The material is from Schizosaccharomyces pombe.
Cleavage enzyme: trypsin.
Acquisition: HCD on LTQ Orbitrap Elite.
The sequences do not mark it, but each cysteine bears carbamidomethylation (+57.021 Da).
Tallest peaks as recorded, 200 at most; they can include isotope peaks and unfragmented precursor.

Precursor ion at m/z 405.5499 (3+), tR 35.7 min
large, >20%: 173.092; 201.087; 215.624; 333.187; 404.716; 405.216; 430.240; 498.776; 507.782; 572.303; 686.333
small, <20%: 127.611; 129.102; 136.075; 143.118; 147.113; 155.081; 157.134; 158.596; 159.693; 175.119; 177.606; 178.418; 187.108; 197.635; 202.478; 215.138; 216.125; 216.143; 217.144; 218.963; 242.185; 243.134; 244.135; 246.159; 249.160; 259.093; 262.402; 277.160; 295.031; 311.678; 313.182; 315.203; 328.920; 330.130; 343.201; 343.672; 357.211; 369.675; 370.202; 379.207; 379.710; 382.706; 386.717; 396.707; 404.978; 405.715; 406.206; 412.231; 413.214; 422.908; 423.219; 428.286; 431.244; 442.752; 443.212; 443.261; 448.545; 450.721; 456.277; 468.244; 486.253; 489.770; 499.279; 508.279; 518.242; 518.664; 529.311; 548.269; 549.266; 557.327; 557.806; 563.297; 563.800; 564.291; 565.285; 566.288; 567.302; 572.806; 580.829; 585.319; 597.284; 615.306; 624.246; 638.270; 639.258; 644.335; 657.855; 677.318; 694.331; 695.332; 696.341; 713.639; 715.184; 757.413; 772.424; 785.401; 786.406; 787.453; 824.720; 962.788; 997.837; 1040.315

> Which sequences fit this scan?
AEELKDVPSAR
Match probability: 0.99

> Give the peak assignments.
175.119: y1, 246.159: y2, 333.187: y3, 430.240: y4, 215.624: y4++, 529.311: y5, 644.335: y6, 772.424: y7, 386.717: y7++, 443.261: y8++, 507.782: y9++, 572.303: y10++, 201.087: b2, 330.130: b3, 443.212: b4, 686.333: b6, 343.672: b6++, 785.401: b7, 412.231: y4-H2O, 413.214: y4-NH3, 498.776: y9-H2O++, 563.297: y10-H2O++, 173.092: a2, 757.413: a7, 215.138: int(EL-CO), 242.185: int(LK), 243.134: int(EL), 259.093: int(EE), 357.211: int(LKD), 486.253: int(ELKD), 216.125: y4++ isotope, 431.244: y4 isotope, 499.279: y9-H2O++ isotope, 508.279: y9++ isotope, 563.800: y10-H2O++ isotope, 572.806: y10++ isotope, 786.406: b7 isotope

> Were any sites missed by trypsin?
The peptide has 1, after K5.

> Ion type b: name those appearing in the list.
b2, b3, b4, b6 and b7.